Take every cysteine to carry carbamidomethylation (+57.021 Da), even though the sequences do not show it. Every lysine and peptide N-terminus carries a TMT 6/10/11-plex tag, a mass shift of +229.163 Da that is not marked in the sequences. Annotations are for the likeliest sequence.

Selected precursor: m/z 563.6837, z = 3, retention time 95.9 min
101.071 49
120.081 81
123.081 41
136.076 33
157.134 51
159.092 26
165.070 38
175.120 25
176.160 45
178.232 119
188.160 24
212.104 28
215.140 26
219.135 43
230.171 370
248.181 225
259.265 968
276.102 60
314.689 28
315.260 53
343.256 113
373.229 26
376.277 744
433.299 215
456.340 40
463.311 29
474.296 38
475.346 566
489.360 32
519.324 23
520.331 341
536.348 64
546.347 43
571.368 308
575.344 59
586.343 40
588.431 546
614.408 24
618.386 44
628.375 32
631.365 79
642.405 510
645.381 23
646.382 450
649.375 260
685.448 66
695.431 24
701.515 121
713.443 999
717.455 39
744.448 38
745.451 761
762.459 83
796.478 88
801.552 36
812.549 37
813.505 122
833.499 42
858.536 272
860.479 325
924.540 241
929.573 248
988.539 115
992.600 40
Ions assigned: 101.071 = imm. Q, 230.171 = whole tag, 276.102 = internal M[Oxidation]Q, 315.260 = a1, 343.256 = b1, 376.277 = y1, 456.340 = b2, 475.346 = y2, 571.368 = b3, 588.431 = y3, 614.408 = a4, 642.405 = b4, 685.448 = a5, 695.431 = b5-H2O, 701.515 = y4, 713.443 = b5, 796.478 = b6-CH4SO, 812.549 = y5-NH3, 860.479 = b6, 924.540 = b7-CH4SO, 988.539 = b7
Peptide call: ILDAAM[Oxidation]QLLVK
Conf.: almost certain
Modifications: oxidation on M6
Calculated monoisotopic mass: 1688.0312 Da
Explained intensity: 51%
Bond coverage: 10 of 10
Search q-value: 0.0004
Source protein: Uncharacterized HTH-type transcriptional regulator YvkB (yvkB, O34643)
Order not shown by the fragments: none
Probably co-isolated: IMTAVLAIESGK, charge 3, m/z 564.34; its peaks: 433.299 = y2, 474.296 = b2, 520.331 = y3, 575.344 = b3, 646.382 = b4, 649.375 = y4, 745.451 = b5, 762.459 = y5, 833.499 = y6, 858.536 = b6, 929.573 = b7

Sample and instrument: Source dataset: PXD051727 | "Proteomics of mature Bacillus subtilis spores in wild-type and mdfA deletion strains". Biological source: Bacillus subtilis PY79. Digestion protease: trypsin. For these measurements the instrument was Orbitrap Fusion.